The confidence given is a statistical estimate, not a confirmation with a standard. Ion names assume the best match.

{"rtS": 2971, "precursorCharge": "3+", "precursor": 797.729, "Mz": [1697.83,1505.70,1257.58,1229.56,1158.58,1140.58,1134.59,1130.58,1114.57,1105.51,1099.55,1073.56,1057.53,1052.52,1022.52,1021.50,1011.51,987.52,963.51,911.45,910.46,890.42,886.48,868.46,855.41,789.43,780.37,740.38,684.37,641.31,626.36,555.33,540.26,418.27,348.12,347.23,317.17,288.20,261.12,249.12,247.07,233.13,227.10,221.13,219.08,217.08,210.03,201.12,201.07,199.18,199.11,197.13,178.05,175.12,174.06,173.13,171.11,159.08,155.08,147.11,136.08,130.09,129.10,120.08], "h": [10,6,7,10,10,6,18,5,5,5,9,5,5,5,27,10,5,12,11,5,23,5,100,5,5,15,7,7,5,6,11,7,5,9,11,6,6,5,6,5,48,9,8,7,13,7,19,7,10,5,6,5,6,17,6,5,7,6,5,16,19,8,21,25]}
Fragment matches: 147.11 = y1, 347.23 = y3, 418.27 = y4, 555.33 = y5, 626.36 = y6, 789.43 = y7, 886.48 = y8, 987.52 = y9, 1134.59 = y10, 247.07 = b2, 348.12 = b3, 1257.58 = b11, 1505.70 = b13, 129.10 = y1-H2O, 130.09 = y1-NH3, 201.12 = y4-NH3 2+, 219.08 = a2, 171.11 = TP-CO internal, 199.11 = TP internal, 217.08 = DT internal, 221.13 = FT-CO internal, 227.10 = PE internal, 233.13 = PY-CO internal, 249.12 = FT internal, 261.12 = PY internal, 540.26 = PYAHA internal, 136.08 = imm(Y)
Putative peptide: MDTPELRPTTDFTPYAHATVK 99%
Modified residues: none
Elemental formula: C106H163N27O34S
Theoretical neutral mass: 2390.1576 Da
Share of listed intensity explained: 56%
Bond coverage: 11 of 20
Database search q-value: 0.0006
Organism: Candidatus Methylomirabilis

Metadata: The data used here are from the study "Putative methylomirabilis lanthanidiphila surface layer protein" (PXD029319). The sample under study is from Candidatus Methylomirabilis lanthanidiphila. Conditions of this sample: material: enriched S-layer patches from bioreactor enrichment culture; medium: nitrite mineral medium with methane; extract: S-layer enrichment (SDS boiling, ultracentrifugation). The protein sample was treated with trypsin for digestion. Mass spectrometer used: Q Exactive.